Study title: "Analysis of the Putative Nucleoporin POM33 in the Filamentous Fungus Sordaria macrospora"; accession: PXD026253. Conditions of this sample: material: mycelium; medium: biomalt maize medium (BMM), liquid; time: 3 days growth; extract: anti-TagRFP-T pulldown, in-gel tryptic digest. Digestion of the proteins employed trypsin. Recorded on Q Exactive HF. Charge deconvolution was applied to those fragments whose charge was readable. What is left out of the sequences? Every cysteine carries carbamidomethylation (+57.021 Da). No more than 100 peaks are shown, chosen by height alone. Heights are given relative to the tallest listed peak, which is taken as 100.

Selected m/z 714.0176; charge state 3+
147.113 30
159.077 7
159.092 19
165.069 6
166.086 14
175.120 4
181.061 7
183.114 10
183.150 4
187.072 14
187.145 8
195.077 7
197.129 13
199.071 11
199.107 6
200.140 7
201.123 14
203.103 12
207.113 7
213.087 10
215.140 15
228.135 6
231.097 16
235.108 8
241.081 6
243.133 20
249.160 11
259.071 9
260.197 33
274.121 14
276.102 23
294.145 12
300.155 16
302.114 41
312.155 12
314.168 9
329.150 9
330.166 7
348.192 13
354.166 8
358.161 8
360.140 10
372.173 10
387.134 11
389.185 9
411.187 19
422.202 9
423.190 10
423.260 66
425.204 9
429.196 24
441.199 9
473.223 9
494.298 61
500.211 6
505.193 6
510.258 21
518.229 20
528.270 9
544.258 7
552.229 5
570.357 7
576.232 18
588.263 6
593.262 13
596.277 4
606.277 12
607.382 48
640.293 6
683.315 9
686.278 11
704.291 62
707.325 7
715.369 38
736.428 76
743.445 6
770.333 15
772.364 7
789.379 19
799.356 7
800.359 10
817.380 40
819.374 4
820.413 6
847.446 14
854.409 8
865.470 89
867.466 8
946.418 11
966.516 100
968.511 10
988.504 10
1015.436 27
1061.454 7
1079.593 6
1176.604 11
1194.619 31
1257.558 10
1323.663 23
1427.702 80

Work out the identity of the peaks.
147.113 [y1+ +K] | 260.197 [y2+ +L] | 423.260 [y3+ +Y] | 494.298 [y4+ +A] | 607.382 [y5+ +L] | 736.428 [y6+ +E] | 865.470 [y7+ +E] | 966.516 [y8+ +T] | 1079.593 [y9+ +L] | 1194.619 [y10+ +S[Formyl]] | 1323.663 [y11+ +E] | 187.072 [b2+ +AD] | 300.155 [b3+ +L] | 429.196 [b4+ +E] | 576.232 [b5+ +M[Oxidation]] | 704.291 [b6+ +Q] | 817.380 [b7+ +I] | 946.418 [b8+ +E] | 1061.454 [b9+ +S[Formyl]] | 847.446 [y7-H2O+] | 1176.604 [y10-H2O+] | 411.187 [b4-H2O+] | 640.293 [b6-CH4SO+] | 686.278 [b6-H2O+] | 799.356 [b7-H2O+] | 800.359 [b7-NH3+] | 1257.558 [b11-H2O+] | 159.077 [a2+] | 789.379 [a7+] | 187.145 [int LT-CO] | 197.129 [int LT-H2O] | 203.103 [int TE-CO] | 207.113 [int AY-CO] | 213.087 [int TE-H2O] | 215.140 [int LT] | 231.097 [int TE] | 235.108 [int AY] | 243.133 [int LE] | 276.102 [int M[Oxidation]Q] | 312.155 [int S[Formyl]LT-H2O] | 314.168 [int ELA] | 330.166 [int S[Formyl]LT] | 348.192 [int LAY] | 358.161 [int DLE] | 360.140 [int TEE] | 389.185 [int M[Oxidation]QI] | 473.223 [int LTEE] | 505.193 [int DLEM[Oxidation]] | 518.229 [int LEM[Oxidation]Q]

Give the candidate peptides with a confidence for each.
ADLEM[Oxidation]QIES[Formyl]LTEELAYLK, 90%